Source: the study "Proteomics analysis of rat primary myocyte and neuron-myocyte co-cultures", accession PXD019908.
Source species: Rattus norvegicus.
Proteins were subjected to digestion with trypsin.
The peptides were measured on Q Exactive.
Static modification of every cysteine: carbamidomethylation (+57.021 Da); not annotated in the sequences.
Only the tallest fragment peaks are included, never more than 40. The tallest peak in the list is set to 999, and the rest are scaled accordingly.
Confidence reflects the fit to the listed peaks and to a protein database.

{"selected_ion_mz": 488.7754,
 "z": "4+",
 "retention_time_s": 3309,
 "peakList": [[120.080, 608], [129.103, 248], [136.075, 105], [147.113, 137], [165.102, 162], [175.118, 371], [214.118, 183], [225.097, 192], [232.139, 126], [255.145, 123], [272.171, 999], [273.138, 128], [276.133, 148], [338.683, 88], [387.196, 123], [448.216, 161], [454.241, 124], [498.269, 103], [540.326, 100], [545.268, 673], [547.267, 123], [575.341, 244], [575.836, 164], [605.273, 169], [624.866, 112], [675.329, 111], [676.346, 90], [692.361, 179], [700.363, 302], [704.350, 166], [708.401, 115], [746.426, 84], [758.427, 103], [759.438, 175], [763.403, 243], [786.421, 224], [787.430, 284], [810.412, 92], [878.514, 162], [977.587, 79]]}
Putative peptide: VSHHSGVVALTRPIPEPR
Confidence in the match: 90%
Calculated monoisotopic mass: 1951.0752 Da; Precursor error: -1.4 ppm; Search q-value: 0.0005; Protein match: Fibulin-1 (Fbln1, B1WC21); Protein's organism: Rattus norvegicus; Observed mass: 1951.072 Da
Fragment matches: 175.118: y1 | 272.171: y2 | 498.269: y4 | 708.401: y6 | 575.341: y10²⁺ | 624.866: y11²⁺ | 746.426: y14²⁺ | 605.273: b6 | 704.350: b7 | 255.145: y2-NH3 | 676.346: a7